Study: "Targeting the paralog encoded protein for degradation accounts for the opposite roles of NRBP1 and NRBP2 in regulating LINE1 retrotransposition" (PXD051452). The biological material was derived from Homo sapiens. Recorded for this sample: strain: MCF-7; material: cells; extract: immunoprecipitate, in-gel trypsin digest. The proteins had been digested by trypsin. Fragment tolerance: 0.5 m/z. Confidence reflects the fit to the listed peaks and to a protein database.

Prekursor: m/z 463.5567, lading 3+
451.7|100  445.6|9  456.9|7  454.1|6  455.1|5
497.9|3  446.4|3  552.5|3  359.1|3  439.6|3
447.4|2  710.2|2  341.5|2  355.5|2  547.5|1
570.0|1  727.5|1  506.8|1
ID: EGGSHFINTSSPR
Reliability: 90%
Alternative assignments: -
Monoisotopic mass: 1387.6480 Da
Precursor error: +0.2 ppm
Matched intensity: 0%
Bonds covered: 0 of 12
From protein: F-box-like/WD repeat-containing protein TBL1X (TBL1X, O60907)
Residues: 35-47
Taxon: Homo sapiens
Observed mass: 1387.648 Da
Order not shown by the fragments: E1-R13
Peak labels: none